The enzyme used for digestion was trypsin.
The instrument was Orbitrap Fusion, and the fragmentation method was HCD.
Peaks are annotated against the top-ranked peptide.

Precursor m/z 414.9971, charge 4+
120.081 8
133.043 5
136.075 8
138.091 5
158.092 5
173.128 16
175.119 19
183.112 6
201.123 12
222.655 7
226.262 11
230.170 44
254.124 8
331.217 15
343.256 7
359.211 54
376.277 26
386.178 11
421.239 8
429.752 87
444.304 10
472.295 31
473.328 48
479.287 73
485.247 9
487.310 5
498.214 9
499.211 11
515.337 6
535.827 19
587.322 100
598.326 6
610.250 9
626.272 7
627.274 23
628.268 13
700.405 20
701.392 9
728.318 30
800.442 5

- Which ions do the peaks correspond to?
  y1 = 376.277 | y2 = 473.328 | y5(2+) = 429.752 | y6(2+) = 479.287 | y7(2+) = 535.827 | b1 = 359.211 | b2 = 472.295 | b3 = 587.322 | b4 = 700.405 | y5-NH3(2+) = 421.239 | a1 = 331.217 | a2 = 444.304 | internal NRD = 386.178 | internal VNRD = 485.247 | tag ion = 230.170

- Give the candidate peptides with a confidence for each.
  [+229.1629]-EIDLVNRDPK[+229.1629]
Match confidence: near certain, 99%

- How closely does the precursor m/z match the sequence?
  Theory gives m/z 414.9976; the error is then -1.2 ppm.

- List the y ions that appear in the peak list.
  y1, y2, y5, y6 and y7.

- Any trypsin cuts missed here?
  No cut occurred after R7, so the count is 1.

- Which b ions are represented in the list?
  b1, b2, b3 and b4.